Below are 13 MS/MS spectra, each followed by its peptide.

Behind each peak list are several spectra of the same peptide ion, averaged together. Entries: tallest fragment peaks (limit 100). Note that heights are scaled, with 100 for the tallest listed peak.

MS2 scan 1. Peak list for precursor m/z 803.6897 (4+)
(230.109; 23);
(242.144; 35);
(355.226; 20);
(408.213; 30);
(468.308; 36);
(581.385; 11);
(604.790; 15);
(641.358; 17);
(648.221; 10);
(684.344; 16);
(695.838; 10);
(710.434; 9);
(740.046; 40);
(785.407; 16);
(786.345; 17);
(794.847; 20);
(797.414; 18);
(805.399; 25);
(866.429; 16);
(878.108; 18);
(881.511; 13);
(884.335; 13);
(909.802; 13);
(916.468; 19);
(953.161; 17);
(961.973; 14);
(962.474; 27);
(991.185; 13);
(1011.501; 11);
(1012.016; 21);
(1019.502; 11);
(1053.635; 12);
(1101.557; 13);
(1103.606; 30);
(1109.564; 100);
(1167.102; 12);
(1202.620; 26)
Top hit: LQIILENGIPVVSNQVQHSIVDMRPQQR, 90%
Formula: C139H235N43O42S | Share of listed intensity explained: 52%
Annotation: y6^2+ at 408.213 | y13^2+ at 797.414 | y16^2+ +SNQ at 961.973 | y17^2+ +V at 1011.501 | y19^2+ +PV at 1109.564 | y19^3+ at 740.046 | y25^3+ at 953.161 | b2 +LQ at 242.144 | b3 +I at 355.226 | b4 +I at 468.308 | b5 +L at 581.385 | b6 +E at 710.434 | b8 +NG at 881.511 | y16^2+ 13C at 962.474 | y17^2+ 13C at 1012.016

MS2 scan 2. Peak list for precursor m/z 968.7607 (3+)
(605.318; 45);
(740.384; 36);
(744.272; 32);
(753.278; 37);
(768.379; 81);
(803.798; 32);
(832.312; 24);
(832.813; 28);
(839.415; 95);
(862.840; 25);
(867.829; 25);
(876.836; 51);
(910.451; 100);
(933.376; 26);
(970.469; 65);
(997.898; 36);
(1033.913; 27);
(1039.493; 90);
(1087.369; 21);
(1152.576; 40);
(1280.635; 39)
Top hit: NQGHC[Carbamidomethyl]GSC[Carbamidomethyl]WTFSTTGALEAAYTQATGK, 90%
Formula: C122H182N36O43S2 | Share of listed intensity explained: 81%
Annotation: y6 at 605.318 | y7 +Y at 768.379 | y8 +A at 839.415 | y9 +A at 910.451 | y10 +E at 1039.493 | y11 +L at 1152.576 | y13 +GA at 1280.635 | b9 at 1087.369 | b16^2+ at 876.836 | b17^2+ +L at 933.376 | b18^2+ +E at 997.898 | b13-H2O^2+ at 753.278 | b14-H2O^2+ at 803.798 | b15-H2O^2+ at 832.312 | b16-H2O^2+ at 867.829 | b15-H2O^2+ 13C at 832.813

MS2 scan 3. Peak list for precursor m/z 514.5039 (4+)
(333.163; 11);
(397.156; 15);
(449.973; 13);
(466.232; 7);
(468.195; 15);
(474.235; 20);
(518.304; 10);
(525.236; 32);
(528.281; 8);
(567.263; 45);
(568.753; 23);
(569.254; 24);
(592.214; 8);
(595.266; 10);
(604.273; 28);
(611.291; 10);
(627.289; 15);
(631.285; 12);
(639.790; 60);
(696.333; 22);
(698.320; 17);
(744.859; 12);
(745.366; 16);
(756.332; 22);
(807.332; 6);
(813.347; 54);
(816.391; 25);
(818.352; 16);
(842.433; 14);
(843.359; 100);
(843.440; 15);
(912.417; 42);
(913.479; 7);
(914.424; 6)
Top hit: MQHAVPIAASHVDSHGNQR, 99%
Formula: C85H135N31O27S | Share of listed intensity explained: 62%
Annotation: y4 at 474.235 | y5 +H at 611.291 | y6 +S at 698.320 | y7 +D at 813.347 | y8 +V at 912.417 | y9^2+ +H at 525.236 | y10^2+ +S at 568.753 | y11^2+ +A at 604.273 | y12^2+ +A at 639.790 | y13^2+ +I at 696.333 | y14^2+ +P at 744.859 | b3 +MQH at 397.156 | b4 +A at 468.195 | b5 +V at 567.263 | y11-H2O^2+ at 595.266 | y12-NH3^2+ at 631.285 | y10^2+ 13C at 569.254 | y14^2+ 13C at 745.366

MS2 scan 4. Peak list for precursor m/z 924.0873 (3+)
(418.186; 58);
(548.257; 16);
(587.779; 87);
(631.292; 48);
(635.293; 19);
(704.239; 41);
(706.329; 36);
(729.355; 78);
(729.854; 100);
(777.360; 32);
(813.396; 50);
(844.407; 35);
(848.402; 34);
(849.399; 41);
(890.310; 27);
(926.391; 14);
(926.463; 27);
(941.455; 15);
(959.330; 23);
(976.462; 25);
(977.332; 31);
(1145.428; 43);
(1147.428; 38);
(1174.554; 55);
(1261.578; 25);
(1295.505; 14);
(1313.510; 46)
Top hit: MAAEDGEADSPAPAPVSPTGAAAASGGGTEK, 90%
Formula: C113H180N32O47S | Share of listed intensity explained: 78%
Annotation: y6 at 548.257 | y7 +S at 635.293 | y8 +A at 706.329 | y9 +A at 777.360 | y10 +A at 848.402 | y12 +GA at 976.462 | y14 +PT at 1174.554 | y14^2+ at 587.779 | y15 +S at 1261.578 | y15^2+ at 631.292 | y17^2+ +PV at 729.355 | y19^2+ +PA at 813.396 | b7 at 704.239 | b9 +AD at 890.310 | b10 +S at 977.332 | b12 +PA at 1145.428 | b14 +PA at 1313.510 | b10-H2O at 959.330 | b14-H2O at 1295.505 | y17^2+ 13C at 729.854

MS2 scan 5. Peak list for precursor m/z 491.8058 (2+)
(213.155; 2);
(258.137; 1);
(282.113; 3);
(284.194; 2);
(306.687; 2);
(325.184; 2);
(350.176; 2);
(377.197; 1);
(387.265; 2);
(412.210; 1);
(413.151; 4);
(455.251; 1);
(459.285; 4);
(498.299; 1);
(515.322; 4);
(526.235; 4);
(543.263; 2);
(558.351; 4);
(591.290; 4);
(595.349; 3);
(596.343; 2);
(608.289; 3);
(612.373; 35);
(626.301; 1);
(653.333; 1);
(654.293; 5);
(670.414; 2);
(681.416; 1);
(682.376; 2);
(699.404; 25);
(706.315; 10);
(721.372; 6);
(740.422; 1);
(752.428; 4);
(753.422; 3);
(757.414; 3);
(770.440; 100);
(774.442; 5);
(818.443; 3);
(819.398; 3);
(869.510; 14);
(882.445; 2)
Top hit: LVASPQVLR, 99%
Formula: C44H79N13O12 | Share of listed intensity explained: 73%
Annotation: y3 +VLR at 387.265 | y4 +Q at 515.322 | y5 +P at 612.373 | y5^2+ at 306.687 | y6 +S at 699.404 | y7 +A at 770.440 | y8 +V at 869.510 | b2 +LV at 213.155 | b3 +A at 284.194 | y4-NH3 at 498.299 | y5-NH3 at 595.349 | y6-NH3 at 682.376 | y7-H2O at 752.428 | y7-NH3 at 753.422 | int VAS at 258.137 | int PQV at 325.184 | int SPQV at 412.210 | y5-NH3 13C at 596.343

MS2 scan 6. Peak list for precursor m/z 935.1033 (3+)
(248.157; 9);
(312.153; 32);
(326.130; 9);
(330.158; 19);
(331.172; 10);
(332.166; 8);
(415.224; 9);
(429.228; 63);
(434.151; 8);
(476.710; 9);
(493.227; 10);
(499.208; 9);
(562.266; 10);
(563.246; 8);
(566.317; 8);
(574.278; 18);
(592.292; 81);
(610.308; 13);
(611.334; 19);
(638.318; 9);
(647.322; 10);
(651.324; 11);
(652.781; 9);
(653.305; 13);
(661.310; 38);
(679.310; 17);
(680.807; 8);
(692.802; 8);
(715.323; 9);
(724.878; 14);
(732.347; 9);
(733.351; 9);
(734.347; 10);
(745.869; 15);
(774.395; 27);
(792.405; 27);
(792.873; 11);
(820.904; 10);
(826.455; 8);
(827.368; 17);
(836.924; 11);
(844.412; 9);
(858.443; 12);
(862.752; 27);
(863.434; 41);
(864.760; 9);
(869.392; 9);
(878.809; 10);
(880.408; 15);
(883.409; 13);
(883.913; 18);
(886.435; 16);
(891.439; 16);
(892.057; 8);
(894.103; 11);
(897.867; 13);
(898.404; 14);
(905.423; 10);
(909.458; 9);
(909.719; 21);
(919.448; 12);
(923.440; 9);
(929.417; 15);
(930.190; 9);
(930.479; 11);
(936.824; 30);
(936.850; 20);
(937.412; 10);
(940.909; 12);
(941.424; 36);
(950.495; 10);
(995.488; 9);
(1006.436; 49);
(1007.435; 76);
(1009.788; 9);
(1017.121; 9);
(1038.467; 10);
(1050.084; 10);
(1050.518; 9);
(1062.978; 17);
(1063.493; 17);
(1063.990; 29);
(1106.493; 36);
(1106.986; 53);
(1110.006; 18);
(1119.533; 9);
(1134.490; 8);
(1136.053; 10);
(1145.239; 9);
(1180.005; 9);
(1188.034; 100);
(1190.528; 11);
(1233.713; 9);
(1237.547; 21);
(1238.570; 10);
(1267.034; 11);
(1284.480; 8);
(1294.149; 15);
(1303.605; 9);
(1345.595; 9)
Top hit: LSEVYSLMDLNFSEPIHSC[Carbamidomethyl]FGETK, 90%
Formula: C124H187N29O41S2 | Share of listed intensity explained: 45%
Annotation: y2 +TK at 248.157 | y11^2+ at 652.781 | y15^2+ at 883.409 | y16^2+ +D at 940.909 | y17^2+ +M at 1006.436 | y18^2+ +L at 1062.978 | y19^2+ +S at 1106.493 | y20^2+ +Y at 1188.034 | y21^2+ +V at 1237.547 | y23^2+ +SE at 1345.595 | b3 +LSE at 330.158 | b4 +V at 429.228 | b5 +Y at 592.292 | b6 +S at 679.310 | b7 +L at 792.405 | b8 +M at 923.440 | b9 +D at 1038.467 | b3-H2O at 312.153 | b5-H2O at 574.278 | b6-H2O at 661.310 | b7-H2O at 774.395 | b8-H2O at 905.423 | a6 at 651.324 | precursor-NH3^3+ at 929.417 | y15^2+ 13C at 883.913 | y18^2+ 13C at 1063.493 | y18^2+ 13C2 at 1063.990 | y19^2+ 13C at 1106.986

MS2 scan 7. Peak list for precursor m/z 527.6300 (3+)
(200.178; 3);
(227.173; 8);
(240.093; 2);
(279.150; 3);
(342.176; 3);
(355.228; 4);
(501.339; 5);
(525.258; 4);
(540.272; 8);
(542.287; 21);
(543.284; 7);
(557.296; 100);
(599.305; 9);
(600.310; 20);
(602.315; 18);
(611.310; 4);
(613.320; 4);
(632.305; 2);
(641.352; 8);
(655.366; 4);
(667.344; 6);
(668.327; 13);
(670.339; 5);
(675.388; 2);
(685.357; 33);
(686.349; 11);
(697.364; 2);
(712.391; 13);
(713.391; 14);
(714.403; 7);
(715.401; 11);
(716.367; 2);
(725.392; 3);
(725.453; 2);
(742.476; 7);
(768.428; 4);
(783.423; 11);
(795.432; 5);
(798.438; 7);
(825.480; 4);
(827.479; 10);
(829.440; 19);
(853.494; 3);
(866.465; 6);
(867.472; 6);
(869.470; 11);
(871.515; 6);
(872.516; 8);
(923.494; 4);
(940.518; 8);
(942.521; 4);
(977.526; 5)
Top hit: LSAAQAVAAIQPTSPR, 90%
Formula: C68H117N21O22 | Share of listed intensity explained: 57%
Annotation: y5 at 557.296 | y5^2+ at 279.150 | y6 +Q at 685.357 | y7 +I at 798.438 | y8 +A at 869.470 | y9 +A at 940.518 | y13^2+ at 655.366 | b6 at 542.287 | b7 +V at 641.352 | b8 +A at 712.391 | b9 +A at 783.423 | y3-NH3 at 342.176 | y5-NH3 at 540.272 | y6-H2O at 667.344 | y6-NH3 at 668.327 | y9-NH3 at 923.494 | y15-H2O^2+ at 725.392 | b6-NH3 at 525.258 | int VAAI at 355.228 | b6 13C at 543.284 | y6 13C at 686.349

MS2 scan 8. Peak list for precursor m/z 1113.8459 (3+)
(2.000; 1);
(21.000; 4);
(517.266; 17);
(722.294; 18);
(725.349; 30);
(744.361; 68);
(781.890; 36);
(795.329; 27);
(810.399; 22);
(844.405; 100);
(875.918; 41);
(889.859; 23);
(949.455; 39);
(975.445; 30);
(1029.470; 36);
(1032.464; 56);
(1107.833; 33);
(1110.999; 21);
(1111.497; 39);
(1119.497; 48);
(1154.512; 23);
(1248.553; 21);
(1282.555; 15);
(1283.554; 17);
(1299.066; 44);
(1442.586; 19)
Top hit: LGSPLSWDHITNQIGMFC[Carbamidomethyl]YSGMTPEQVDR, 90%
Formula: C145H219N39O46S3 | Share of listed intensity explained: 86%
Annotation: y4 at 517.266 | y7 +TPE at 844.405 | y8 +M at 975.445 | y9 +G at 1032.464 | y10 +S at 1119.497 | y11 +Y at 1282.555 | y12 +C[Carbamidomethyl] at 1442.586 | y13^2+ +F at 795.329 | b13^2+ at 725.349 | b14^2+ +I at 781.890 | b15^2+ +G at 810.399 | b16^2+ +M at 875.918 | b17^2+ +F at 949.455 | b18^2+ +C[Carbamidomethyl] at 1029.470 | b19^2+ +Y at 1110.999 | b20^2+ +S at 1154.512 | b22^2+ +GM at 1248.553 | b23^2+ +T at 1299.066 | precursor-H2O^3+ at 1107.833 | b19^2+ 13C at 1111.497 | y11 13C at 1283.554

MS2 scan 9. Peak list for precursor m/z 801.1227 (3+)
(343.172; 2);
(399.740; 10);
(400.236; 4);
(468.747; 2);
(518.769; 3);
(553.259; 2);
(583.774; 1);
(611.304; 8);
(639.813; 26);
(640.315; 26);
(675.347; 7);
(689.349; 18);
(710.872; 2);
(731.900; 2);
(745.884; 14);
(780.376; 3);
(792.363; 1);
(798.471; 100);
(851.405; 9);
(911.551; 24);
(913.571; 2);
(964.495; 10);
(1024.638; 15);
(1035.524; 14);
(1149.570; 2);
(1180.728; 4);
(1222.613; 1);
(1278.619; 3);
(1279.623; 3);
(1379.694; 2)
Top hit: NIHGMLNAIAWGVLIPTGAIIAR, 90%
Formula: C110H181N31O27S | Share of listed intensity explained: 91%
Annotation: y8 at 798.471 | y8^2+ at 399.740 | y9 +I at 911.551 | y10 +L at 1024.638 | y12 +GV at 1180.728 | b7 at 780.376 | b8 +A at 851.405 | b9 +I at 964.495 | b10 +A at 1035.524 | b11^2+ +W at 611.304 | b12 +G at 1278.619 | b12^2+ at 639.813 | b13^2+ +V at 689.349 | b14^2+ +L at 745.884 | int WGV at 343.172 | y8^2+ 13C at 400.236 | b12^2+ 13C at 640.315 | b12 13C at 1279.623

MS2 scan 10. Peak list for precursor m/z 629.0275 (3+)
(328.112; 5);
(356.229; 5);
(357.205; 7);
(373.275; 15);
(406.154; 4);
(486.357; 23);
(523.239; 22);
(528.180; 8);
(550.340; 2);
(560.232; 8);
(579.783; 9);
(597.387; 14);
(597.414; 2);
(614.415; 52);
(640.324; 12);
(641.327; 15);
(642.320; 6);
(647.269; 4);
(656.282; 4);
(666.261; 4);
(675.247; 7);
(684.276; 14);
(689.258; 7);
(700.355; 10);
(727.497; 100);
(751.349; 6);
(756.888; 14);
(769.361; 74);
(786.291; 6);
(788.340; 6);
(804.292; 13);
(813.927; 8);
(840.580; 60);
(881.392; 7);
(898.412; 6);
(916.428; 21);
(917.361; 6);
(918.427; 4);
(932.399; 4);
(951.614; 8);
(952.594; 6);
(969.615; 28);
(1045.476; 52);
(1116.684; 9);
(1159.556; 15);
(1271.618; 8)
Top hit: LKDPDAEFEIIQILIK, 99%
Formula: C88H145N19O26 | Share of listed intensity explained: 79%
Annotation: y3 +LIK at 373.275 | y4 +I at 486.357 | y5 +Q at 614.415 | y6 +I at 727.497 | y7 +I at 840.580 | y8 +E at 969.615 | y9 +F at 1116.684 | b3 +LKD at 357.205 | b6 +PDA at 640.324 | b7 +E at 769.361 | b8 +F at 916.428 | b9 +E at 1045.476 | b9^2+ at 523.239 | b10^2+ +I at 579.783 | b13^2+ +IQI at 756.888 | y5-NH3 at 597.387 | y8-H2O at 951.614 | y8-NH3 at 952.594 | y14-NH3^2+ at 813.927 | b7-H2O at 751.349 | b8-H2O at 898.412 | int DPD at 328.112 | int EFE at 406.154 | int PDAEF at 560.232 | int PDAEFE at 689.258

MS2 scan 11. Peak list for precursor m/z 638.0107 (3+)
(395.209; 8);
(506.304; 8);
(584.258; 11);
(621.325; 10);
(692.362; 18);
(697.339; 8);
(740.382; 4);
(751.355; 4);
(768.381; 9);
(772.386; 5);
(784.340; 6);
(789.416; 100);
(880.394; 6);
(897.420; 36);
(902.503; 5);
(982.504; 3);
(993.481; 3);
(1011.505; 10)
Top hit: LPSDGNLAELLPADFLAR, 99%
Formula: C86H138N22O27 | Share of listed intensity explained: 92%
Annotation: y4 at 506.304 | y5 +D at 621.325 | y6 +A at 692.362 | y7 +P at 789.416 | y7^2+ at 395.209 | y8 +L at 902.503 | b6 at 584.258 | b7 +L at 697.339 | b8 +A at 768.381 | b9 +E at 897.420 | y7-NH3 at 772.386 | b8-NH3 at 751.355 | b9-NH3 at 880.394 | b10-NH3 at 993.481 | a8 at 740.382

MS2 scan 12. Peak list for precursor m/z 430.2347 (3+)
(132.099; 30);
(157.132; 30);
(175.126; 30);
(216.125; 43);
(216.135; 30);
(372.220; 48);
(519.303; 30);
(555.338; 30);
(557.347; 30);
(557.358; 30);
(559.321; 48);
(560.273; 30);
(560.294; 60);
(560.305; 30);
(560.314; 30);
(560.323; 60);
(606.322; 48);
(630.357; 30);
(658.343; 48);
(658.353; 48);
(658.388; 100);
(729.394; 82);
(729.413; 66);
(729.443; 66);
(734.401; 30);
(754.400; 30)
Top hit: NVVIEQSFGAPK, 90%
Formula: C58H93N15O18 | Share of listed intensity explained: 14%
Annotation: y4 at 372.220 | y5 +F at 519.303 | y6 +S at 606.322 | y7 +Q at 734.401

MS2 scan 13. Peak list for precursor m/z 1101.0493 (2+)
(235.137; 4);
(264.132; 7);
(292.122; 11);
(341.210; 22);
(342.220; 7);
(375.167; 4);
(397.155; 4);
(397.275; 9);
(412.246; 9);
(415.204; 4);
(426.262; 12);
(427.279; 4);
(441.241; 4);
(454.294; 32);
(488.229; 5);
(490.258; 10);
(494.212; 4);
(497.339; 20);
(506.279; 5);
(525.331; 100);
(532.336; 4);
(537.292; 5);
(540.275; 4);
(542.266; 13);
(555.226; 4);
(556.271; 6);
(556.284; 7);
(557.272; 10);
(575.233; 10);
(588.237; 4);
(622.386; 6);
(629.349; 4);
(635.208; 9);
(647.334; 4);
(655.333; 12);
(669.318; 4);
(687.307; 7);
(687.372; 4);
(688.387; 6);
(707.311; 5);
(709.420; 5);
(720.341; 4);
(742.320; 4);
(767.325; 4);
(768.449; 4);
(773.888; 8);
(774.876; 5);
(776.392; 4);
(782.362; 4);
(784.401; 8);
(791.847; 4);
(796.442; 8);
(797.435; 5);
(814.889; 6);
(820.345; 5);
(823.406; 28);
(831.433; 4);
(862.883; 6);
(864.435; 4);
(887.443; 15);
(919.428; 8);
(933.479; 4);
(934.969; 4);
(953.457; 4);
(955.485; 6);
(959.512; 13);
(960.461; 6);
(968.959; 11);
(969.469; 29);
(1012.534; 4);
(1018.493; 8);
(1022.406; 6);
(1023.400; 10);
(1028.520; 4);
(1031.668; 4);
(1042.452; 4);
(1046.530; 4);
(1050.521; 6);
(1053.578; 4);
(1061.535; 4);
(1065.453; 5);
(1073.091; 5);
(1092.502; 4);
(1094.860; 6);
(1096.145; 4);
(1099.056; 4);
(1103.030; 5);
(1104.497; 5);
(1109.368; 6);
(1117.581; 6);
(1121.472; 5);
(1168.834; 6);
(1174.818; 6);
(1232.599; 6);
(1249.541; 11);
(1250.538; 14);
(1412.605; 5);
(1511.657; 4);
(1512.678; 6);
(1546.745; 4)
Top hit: LVQLAPSSYSADWQVQYVF, 99%
Formula: C104H149N23O30 | Share of listed intensity explained: 40%
Annotation: y4 at 556.271 | y5 +V at 655.333 | y7 +WQ at 969.469 | b3 +LVQ at 341.210 | b4 +L at 454.294 | b5 +A at 525.331 | b6 +P at 622.386 | b7 +S at 709.420 | b8 +S at 796.442 | b9 +Y at 959.512 | b10 +S at 1046.530 | b11 +A at 1117.581 | b12 +D at 1232.599 | b14 +WQ at 1546.745 | b10-H2O at 1028.520 | a5 at 497.339 | a8 at 768.449 | precursor-NH3^2+ at 1092.502 | int VQLA at 412.246 | int VQYV at 490.258 | int WQVQ at 542.266 | b8 13C at 797.435

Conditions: Taxon: Zea mays. Fragmented by CID.